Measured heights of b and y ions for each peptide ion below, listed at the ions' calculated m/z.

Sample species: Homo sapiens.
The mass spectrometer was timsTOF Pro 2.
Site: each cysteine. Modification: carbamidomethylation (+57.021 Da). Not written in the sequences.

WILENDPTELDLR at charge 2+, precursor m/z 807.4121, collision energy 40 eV
1) 288.2030;389 <y2>
2) 300.1707;999 <b2>
3) 413.2547;872 <b3>
4) 516.3140;602 <y4>
5) 542.2973;991 <b4>
6) 645.3566;365 <y5>
7) 746.4043;436 <y6>
8) 771.3672;389 <b6>
9) 843.4570;579 <y7>
10) 958.4840;650 <y8>
11) 1072.5270;412 <y9>
12) 1098.5103;531 <b9>
13) 1201.5696;951 <y10>
14) 1314.6536;611 <y11>
15) 1326.6212;563 <b11>

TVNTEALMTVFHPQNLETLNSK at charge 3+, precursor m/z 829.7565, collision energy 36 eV
1) 315.1663;354 <b3>
2) 348.1877;417 <y3>
3) 416.2140;272 <b4>
4) 545.2566;133 <b5>
5) 616.2937;126 <b6>
6) 729.3777;379 <b7>
7) 763.9017;525 <y13++>
8) 814.4255;879 <y14++>
9) 879.9458;999 <y15++>
10) 936.4879;702 <y16++>
11) 961.4659;240 <b9>
12) 972.0064;803 <y17++>
13) 1036.5277;506 <y18++>
14) 1046.5476;398 <y9>
15) 1087.0515;557 <y19++>
16) 1144.0730;632 <y20++>

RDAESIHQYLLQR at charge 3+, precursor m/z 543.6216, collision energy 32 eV
1) 303.1775;410 <y2>
2) 405.1987;723 <b7++>
3) 469.2279;679 <b8++>
4) 472.2150;395 <b4>
5) 479.2669;663 <y7++>
6) 529.3456;447 <y4>
7) 550.7596;455 <b9++>
8) 559.2471;500 <b5>
9) 607.3016;760 <b10++>
10) 672.3311;999 <b6>
11) 692.4090;686 <y5>
12) 736.8782;500 <y12++>
13) 809.3900;581 <b7>
14) 820.4676;634 <y6>
15) 957.5265;306 <y7>